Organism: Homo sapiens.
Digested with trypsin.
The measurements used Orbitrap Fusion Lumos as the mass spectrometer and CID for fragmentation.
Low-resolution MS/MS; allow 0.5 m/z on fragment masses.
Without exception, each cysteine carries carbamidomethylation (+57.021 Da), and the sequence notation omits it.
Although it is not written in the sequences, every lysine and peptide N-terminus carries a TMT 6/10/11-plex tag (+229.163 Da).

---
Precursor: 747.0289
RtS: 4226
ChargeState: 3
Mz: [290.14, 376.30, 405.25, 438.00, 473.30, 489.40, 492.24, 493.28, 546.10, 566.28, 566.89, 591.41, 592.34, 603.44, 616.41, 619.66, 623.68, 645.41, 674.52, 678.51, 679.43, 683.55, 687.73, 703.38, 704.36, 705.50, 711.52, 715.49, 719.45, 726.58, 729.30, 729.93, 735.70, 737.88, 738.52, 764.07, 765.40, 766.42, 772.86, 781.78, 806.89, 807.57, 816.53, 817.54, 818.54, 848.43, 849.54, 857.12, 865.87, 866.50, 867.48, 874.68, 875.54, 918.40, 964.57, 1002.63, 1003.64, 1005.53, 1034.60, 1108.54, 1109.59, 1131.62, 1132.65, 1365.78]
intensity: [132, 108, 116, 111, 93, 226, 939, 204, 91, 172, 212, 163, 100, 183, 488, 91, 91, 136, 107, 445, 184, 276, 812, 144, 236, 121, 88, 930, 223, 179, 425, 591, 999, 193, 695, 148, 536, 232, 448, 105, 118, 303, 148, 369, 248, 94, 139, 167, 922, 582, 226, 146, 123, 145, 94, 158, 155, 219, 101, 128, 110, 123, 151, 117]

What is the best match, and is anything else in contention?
{"EIMTLGQENQTSSVSDDR": 0.99}

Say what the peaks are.
290.14 is y2; 405.25 is y3; 492.24 is y4; 493.28 is y4 13C; 591.41 is y5; 603.44 is b3; 619.66 is y11^2+; 623.68 is b9^2+; 674.52 is y12-H2O^2+; 678.51 is y6 or b10-H2O^2+; 683.55 is y12^2+; 687.73 is b10^2+; 704.36 is b4; 705.50 is b4 13C; 737.88 is b11^2+; 765.40 is y7; 766.42 is y7 13C; 781.78 is b12^2+; 817.54 is b5; 818.54 is b5 13C; 848.43 is y8-H2O; 866.50 is y8; 867.48 is y8 13C; 874.68 is b14^2+ or b6; 1002.63 is b7; 1108.54 is y10; 1109.59 is y10 13C; 1131.62 is b8; 1365.78 is y12

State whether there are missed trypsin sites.
No.

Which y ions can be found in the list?
y2, y3, y4, y5, y7, y8, y10, y11 and y12.